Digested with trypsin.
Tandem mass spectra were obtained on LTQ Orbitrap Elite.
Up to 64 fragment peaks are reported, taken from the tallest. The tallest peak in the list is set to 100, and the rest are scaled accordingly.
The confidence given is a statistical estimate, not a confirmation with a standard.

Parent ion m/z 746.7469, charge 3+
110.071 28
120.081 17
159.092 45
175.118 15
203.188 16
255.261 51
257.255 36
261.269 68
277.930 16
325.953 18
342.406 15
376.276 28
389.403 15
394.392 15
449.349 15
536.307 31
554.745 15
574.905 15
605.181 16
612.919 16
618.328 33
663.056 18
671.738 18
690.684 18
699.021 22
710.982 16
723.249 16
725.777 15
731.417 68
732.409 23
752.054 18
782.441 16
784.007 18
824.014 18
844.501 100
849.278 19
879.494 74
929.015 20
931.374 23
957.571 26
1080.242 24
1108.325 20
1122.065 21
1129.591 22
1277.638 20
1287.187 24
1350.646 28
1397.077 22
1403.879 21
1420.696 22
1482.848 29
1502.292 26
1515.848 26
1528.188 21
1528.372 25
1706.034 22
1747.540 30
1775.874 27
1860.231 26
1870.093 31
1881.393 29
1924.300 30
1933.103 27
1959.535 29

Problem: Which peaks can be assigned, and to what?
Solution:
  120.081 imm F
  159.092 imm W
  376.276 y1
  536.307 y2
  618.328 b4
  731.417 b5
  782.441 y4
  844.501 b6
  879.494 y5
  957.571 b7

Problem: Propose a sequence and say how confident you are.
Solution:
#1 [+229.1629]-ETTGILLWSEPFVC[+57.0215]K[+229.1629] - 99%